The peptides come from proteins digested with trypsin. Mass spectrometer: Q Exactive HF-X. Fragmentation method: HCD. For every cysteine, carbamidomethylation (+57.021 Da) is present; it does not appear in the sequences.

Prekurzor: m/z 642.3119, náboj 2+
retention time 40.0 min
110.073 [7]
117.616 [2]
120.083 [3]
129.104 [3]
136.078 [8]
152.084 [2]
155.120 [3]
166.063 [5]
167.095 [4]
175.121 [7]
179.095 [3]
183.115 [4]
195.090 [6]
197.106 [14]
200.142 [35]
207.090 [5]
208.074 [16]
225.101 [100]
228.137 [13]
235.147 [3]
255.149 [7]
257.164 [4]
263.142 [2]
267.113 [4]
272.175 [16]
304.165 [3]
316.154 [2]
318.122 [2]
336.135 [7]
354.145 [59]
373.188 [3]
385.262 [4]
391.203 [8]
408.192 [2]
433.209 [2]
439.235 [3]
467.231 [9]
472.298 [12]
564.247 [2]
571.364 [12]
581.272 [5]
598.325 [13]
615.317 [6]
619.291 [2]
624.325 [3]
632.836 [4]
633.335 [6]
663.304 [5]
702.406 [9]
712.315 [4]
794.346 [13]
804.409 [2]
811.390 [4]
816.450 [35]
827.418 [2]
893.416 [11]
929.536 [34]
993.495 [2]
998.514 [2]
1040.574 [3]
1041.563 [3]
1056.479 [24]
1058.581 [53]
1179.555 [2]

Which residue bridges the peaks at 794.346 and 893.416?
The difference is 99.070, which corresponds to valine (V), residue mass 99.068.

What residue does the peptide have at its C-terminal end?
Arginine (R)

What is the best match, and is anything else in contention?
NIYVMTEEER
How sure: 99%

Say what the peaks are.
y1 = 175.121 | y2 = 304.165 | y3 = 433.209 | y5 = 663.304 | y6 = 794.346 | y7 = 893.416 | y8 = 1056.479 | b2 = 228.137 | b3 = 391.203 | b3-H2O = 373.188 | a2 = 200.142 | imm Y = 136.078
Probably co-isolated: SHEINMVSIPR (2+, m/z 641.84): b2 = 225.101 | y2 = 272.175 | b3 = 354.145 | y3 = 385.262 | b4 = 467.231 | y5 = 571.364 | b5 = 581.272 | y6 = 702.406 | b6 = 712.315 | b7 = 811.390 | y7 = 816.450 | y8 = 929.536 | y9 = 1058.581